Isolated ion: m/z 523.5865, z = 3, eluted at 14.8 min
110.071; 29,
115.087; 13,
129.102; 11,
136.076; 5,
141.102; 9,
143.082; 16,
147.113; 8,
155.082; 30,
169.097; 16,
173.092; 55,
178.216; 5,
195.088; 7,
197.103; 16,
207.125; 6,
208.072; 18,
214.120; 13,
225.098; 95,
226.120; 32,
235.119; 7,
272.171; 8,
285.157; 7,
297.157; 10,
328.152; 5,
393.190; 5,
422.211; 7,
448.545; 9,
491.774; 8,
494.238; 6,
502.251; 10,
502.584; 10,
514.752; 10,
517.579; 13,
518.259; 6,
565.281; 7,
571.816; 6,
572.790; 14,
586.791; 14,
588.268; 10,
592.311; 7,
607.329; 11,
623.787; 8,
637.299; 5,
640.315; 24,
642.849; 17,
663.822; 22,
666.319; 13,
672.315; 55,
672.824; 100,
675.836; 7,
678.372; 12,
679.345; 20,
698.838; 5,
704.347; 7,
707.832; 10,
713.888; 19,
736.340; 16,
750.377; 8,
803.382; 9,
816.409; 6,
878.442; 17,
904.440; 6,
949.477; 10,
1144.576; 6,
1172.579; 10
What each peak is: 173.092: y2 | 494.238: y5 | 565.281: y6 | 666.319: y7 | 803.382: y8 | 904.440: y9 | 672.824: y13++ | 225.098: b2 | 698.838: b13++ | 155.082: y2-H2O | 393.190: y8-H2O++ | 663.822: y13-H2O++ | 197.103: a2 | 517.579: p-H2O+++ | 207.125: HP-CO internal | 235.119: HP internal | 328.152: PET internal | 679.345: PETLTH internal | 110.071: imm(H)
Top hit: SHPETLTHTASPHPG (firm, 99%)
Mods: none; Theoretical neutral mass: 1567.7379 Da; Matched intensity: 45%; Backbone bonds with an ion: 7 of 14; Measured neutral mass: 1567.738 Da; Specificity: one end was not made by the enzyme; Order taken from the database: S1-H2, P3-L6, S11-H13, P14-G15

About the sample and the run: Sample details: run type: standard; material: synthetic tryptic peptide pool. Setup: Orbitrap Fusion ETD, HCD. These are synthetic peptides, not a digest.